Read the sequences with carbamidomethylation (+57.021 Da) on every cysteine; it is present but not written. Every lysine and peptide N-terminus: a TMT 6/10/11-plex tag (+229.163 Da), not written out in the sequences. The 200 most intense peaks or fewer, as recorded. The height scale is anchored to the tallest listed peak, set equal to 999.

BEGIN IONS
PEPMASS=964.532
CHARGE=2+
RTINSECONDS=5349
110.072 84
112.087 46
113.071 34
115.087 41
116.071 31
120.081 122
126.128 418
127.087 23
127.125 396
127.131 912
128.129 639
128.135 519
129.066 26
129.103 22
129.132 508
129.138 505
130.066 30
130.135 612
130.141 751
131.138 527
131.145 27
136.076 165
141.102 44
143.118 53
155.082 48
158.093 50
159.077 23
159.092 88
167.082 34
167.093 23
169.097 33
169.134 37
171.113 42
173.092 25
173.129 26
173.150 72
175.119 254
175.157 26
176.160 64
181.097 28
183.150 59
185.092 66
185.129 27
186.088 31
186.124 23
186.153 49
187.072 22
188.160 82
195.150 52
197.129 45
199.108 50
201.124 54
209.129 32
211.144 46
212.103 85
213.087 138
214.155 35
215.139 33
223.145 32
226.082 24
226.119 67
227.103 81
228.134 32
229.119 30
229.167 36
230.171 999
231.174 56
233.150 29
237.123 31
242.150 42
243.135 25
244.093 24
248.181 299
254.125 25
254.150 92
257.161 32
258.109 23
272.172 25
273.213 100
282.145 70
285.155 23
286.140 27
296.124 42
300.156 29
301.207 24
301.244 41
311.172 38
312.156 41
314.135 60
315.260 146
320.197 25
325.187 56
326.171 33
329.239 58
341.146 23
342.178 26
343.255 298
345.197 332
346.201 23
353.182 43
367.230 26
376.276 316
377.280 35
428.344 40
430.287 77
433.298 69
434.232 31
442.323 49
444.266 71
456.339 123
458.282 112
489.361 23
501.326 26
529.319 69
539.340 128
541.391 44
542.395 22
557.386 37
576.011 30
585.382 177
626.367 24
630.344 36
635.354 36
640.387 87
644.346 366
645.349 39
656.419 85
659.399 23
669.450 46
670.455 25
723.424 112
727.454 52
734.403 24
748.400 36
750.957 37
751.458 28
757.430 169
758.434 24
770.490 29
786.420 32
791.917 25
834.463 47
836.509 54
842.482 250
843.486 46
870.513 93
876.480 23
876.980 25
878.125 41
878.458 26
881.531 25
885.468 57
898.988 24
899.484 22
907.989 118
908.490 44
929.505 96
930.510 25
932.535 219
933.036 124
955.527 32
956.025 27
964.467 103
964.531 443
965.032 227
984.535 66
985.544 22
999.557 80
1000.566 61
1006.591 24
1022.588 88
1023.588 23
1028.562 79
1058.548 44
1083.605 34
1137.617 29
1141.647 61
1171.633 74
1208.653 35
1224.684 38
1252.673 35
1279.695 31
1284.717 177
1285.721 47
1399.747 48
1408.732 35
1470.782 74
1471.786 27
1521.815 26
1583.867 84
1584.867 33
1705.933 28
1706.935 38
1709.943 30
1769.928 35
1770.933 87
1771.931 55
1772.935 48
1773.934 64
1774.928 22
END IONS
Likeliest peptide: DLADLIENRPESLTL, confident, 99%
Mods: only the fixed ones; Elemental formula: C81[13C]4H143N20[15N]O29; Calculated monoisotopic mass: 1927.0465 Da; Bonds covered: 12 of 14; Neutral mass: 1927.049 Da; Stretches of unproven order: N8-R9, P10-E11
Peak identities:
  230.171 whole tag
  127.131 tag reporter
  130.141 tag reporter
  128.129 tag reporter
  130.135 tag reporter
  131.138 tag reporter
  128.135 tag reporter
  129.132 tag reporter
  129.138 tag reporter
  964.531 p(2+)
  126.128 tag reporter
  127.125 tag reporter
  644.346 b4
  345.197 b1
  965.032 p(2+) 13C
  1284.717 y11
  757.430 b5
  458.282 b2
  929.505 y8
  870.513 b6
  1583.867 y14
  999.557 b7
  430.287 a2
  1171.633 y10
  1470.782 y13
  529.319 b3
  1000.566 b7 13C
  314.135 internal-PES
  231.174 whole tag 13C
  1399.747 y12
  1285.721 y11 13C
  112.087 imm. R-NH3
  1058.548 y9
  296.124 internal-PES-H2O
  645.349 b4 13C
  748.400 b11(2+)
  635.354 b9(2+)
  1252.673 b9-NH3
  1584.867 y14 13C
  215.139 y2-H2O
  955.527 p-H2O(2+)
  233.150 y2
  300.156 internal-LAD
  956.025 p-H2O(2+) 13C
  1471.786 y13 13C
  131.145 tag reporter
  501.326 a3
  930.510 y8 13C
  791.917 b12(2+)
  898.988 b14(2+)
  758.434 b5 13C
  346.201 b1 13C
  899.484 b14(2+) 13C

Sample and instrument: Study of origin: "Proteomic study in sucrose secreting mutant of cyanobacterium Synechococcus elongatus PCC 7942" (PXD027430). The analysed material came from Synechococcus elongatus PCC 7942 = FACHB-805. The sample: strain: PCC 7942. For digestion, trypsin was used. Note that the instrument was Q Exactive HF.